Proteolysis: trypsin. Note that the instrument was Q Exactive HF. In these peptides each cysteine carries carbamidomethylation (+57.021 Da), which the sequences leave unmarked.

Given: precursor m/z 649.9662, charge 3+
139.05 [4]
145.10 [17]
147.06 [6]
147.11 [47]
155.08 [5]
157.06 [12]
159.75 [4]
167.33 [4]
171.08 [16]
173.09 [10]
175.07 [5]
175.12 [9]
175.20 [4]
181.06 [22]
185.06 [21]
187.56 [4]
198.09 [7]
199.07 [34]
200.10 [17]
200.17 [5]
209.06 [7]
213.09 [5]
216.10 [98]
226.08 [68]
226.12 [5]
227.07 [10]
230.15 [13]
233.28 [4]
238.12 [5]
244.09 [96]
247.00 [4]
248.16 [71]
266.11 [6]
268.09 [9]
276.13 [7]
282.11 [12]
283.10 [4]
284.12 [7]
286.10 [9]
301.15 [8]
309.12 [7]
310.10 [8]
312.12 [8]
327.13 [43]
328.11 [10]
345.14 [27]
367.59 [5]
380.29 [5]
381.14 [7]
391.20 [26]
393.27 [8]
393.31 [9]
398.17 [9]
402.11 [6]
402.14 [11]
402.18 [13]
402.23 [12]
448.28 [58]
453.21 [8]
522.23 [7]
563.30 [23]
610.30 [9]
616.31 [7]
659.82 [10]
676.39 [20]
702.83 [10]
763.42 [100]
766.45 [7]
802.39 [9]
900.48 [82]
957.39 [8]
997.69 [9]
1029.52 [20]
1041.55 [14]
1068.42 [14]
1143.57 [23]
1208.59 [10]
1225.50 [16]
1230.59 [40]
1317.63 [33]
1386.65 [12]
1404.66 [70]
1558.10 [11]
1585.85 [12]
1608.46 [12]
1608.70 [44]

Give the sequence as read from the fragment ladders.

Precursor record: m/z 649.9662 | charge 3+ | neutral mass 1946.877 Da.

y series read C-terminus first; origin at water plus a proton (19.018):
y1 147.11: +128.09 = K
y2 248.16: +101.05 = T
y4 448.28: +200.12 = a gap (could be L/I + S, or T + V, in either order)
y5 563.30: +115.02 = D
y6 676.39: +113.09 = L/I
y7 763.42: +87.03 = S
y8 900.48: +137.06 = H
y9 1029.52: +129.04 = E
y10 1143.57: +114.05 = N
y11 1230.59: +87.02 = S
y12 1317.63: +87.04 = S
y13 1404.66: +87.03 = S
The gap from the last y ion to the whole peptide (MH+) is 543.22, which corresponds to residues left unassigned

b ladder, read from the N-terminal end, beginning with a proton (1.007):
b2 244.09: +243.08 = a gap (could be D + Q, or E + N, or G + W, in either order)
b3 345.14: +101.05 = T

The complement of y 1404.66 lies 199.09 from b 345.14: a gap (could be A + Q, in either order)

Reading, N- to C-terminus: <gap 243.08>T<gap 199.09>SSSNEHSLD<gap 200.12>TK (unresolved stretches are given as masses). Read L as L or I.

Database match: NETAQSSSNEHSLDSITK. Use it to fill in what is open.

243.08 = NE (calculated 243.086)
199.09 = AQ (calculated 199.096)
200.12 = SI (calculated 200.116)
The peptide's calculated mass is 1946.882 Da.

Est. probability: 99%
Peak identities:
TA-CO internal	145.10
y1	147.11
TA-H2O internal	155.08
SS-H2O internal	157.06
TA internal	173.09
SS internal	175.07
AQ internal	200.10
a2	216.10
b2-H2O	226.08
b2-NH3	227.07
y2-H2O	230.15
b2	244.09
y2	248.16
TAQ internal	301.15
b3-H2O	327.13
b3-NH3	328.11
b3	345.14
b4-H2O	398.17
y4	448.28
HSLD internal	453.21
y5	563.30
y6	676.39
y13++	702.83
y7	763.42
y15++	802.39
y8	900.48
y9	1029.52
y10	1143.57
y11	1230.59
y12	1317.63
y13-H2O	1386.65
y13	1404.66